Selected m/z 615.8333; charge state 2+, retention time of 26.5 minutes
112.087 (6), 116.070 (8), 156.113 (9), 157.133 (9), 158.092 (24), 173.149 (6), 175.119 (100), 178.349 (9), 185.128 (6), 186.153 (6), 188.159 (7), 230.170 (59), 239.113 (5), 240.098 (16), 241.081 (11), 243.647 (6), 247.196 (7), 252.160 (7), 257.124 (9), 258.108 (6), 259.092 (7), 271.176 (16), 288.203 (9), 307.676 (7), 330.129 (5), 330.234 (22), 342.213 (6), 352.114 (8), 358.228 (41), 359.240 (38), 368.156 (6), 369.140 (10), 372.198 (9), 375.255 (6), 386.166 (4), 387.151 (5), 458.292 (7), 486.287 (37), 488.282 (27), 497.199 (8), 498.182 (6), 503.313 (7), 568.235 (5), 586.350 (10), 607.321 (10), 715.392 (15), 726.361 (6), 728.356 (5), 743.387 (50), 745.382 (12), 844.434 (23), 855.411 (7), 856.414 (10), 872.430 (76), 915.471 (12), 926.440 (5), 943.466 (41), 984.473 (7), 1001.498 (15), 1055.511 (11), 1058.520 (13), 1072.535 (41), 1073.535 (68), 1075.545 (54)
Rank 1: (tmt)-QQQEEALR
Confidence in the match: confident
Other candidates: nothing close
Chemical formula: C48[13C]4H88N15[15N]O18; Monoisotopic mass: 1229.6567 Da; Bonds covered: 6 of 7; Observed mass: 1229.652 Da; Order not shown by the fragments: Q3-E4
Peak assignments: imm(R-NH3) (112.087), int AL-CO (157.133), y1-NH3 (158.092), y1 (175.119), int AL (185.128), cleaved tag (230.170), int QE-H2O (240.098), int EE-H2O (241.081), int QQ (257.124), int QE (258.108), int EE (259.092), y2-NH3 (271.176), y2 (288.203), int EEA (330.129), a1 (330.234), y3-NH3 (342.213), b1 (358.228), y3 (359.240), int QQE-H2O (368.156), int QEE-H2O (369.140), int QQE (386.166), int QEE (387.151), a2 (458.292), b2 (486.287), y4 (488.282), a3 (586.350), precursor-NH3++ (607.321), a4 (715.392), b4-NH3 (726.361), y6-NH3 (728.356), b4 (743.387), y6 (745.382), a5 (844.434), b5-NH3 (855.411), y7-NH3 (856.414), b5 (872.430), a6 (915.471), b6-NH3 (926.440), b6 (943.466)

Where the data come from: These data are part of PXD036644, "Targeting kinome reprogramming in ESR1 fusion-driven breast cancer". Species in the dataset: Homo sapiens and Mus musculus. Experimental condition: material: patient-derived xenograft tumor; clinical group: ER-positive breast cancer; fraction: 04. Digestion: trypsin. The peptide ions were fragmented by HCD; the mass spectrometer was LTQ Orbitrap.